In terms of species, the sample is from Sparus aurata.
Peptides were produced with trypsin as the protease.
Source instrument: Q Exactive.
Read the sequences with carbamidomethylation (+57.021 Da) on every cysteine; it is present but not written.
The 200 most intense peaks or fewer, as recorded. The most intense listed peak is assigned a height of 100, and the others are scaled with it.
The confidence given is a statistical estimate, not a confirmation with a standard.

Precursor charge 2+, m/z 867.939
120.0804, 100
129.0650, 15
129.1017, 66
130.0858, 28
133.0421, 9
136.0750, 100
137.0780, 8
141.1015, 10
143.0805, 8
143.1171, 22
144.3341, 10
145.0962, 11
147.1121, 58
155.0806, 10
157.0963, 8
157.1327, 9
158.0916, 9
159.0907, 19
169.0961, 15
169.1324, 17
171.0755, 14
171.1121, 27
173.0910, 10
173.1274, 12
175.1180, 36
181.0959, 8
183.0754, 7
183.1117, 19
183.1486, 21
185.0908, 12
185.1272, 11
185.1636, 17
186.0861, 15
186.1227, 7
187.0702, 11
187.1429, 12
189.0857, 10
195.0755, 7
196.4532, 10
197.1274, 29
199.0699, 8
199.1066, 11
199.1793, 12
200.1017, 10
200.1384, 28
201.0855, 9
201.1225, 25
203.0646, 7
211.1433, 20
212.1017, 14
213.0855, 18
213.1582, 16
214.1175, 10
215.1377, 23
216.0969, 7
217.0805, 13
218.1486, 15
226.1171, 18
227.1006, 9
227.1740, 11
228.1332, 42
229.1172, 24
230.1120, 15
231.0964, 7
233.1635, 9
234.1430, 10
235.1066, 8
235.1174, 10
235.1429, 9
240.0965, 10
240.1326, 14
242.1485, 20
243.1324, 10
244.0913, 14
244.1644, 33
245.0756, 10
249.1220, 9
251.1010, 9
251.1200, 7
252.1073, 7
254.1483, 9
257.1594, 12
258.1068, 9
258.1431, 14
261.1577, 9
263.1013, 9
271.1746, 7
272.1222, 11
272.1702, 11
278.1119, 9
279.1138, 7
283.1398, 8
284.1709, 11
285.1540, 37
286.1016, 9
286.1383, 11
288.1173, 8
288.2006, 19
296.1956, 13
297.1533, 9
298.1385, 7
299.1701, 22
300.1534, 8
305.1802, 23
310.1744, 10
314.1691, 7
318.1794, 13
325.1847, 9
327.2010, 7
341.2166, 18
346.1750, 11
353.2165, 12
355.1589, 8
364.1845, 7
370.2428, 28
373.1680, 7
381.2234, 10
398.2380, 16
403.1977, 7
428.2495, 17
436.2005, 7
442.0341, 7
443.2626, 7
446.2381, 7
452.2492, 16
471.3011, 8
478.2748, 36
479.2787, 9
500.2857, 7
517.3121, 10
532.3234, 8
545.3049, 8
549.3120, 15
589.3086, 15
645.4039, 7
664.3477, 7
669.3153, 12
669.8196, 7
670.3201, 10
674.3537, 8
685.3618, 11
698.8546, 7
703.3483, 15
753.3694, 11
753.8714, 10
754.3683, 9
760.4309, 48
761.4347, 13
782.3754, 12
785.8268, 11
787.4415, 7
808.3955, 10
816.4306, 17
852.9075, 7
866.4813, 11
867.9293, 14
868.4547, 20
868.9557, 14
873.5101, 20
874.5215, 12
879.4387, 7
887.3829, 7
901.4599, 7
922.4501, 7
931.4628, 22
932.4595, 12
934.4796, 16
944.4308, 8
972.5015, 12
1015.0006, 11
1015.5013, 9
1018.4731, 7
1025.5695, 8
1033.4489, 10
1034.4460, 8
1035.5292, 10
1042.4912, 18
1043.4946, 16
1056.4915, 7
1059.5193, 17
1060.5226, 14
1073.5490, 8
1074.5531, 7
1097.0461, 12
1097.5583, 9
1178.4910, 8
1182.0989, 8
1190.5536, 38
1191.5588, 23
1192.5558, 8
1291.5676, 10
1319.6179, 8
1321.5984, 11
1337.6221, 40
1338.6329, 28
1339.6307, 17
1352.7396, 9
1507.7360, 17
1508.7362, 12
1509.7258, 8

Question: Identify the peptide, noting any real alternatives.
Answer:
  GAVGLFMQDLNHFSAK (prob. 99%)

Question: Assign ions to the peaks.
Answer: 120.0804: immonium F, 129.0650: b2, 129.1017: y1-H2O, 130.0858: y1-NH3, 147.1121: y1, 200.1384: a3, 201.1225: y2-NH3, 218.1486: y2, 228.1332: b3, 257.1594: a4, 285.1540: b4, 305.1802: y3, 318.1794: int(GLF), 341.2166: int(AVGL), 370.2428: a5, 398.2380: b5, 452.2492: y4, 517.3121: a6, 545.3049: b6, 589.3086: y5, 669.3153: y11++, 669.8196: y11++ iso1, 670.3201: y11++ iso2, 703.3483: y6, 816.4306: y7, 867.9293: p++, 931.4628: y8, 932.4595: y8 iso1, 1042.4912: y9-NH3, 1043.4946: y9-NH3 iso1, 1059.5193: y9, 1060.5226: y9 iso1, 1190.5536: y10, 1191.5588: y10 iso1, 1192.5558: y10 iso2, 1319.6179: y11-H2O, 1337.6221: y11, 1338.6329: y11 iso1, 1339.6307: y11 iso2, 1507.7360: y13, 1508.7362: y13 iso1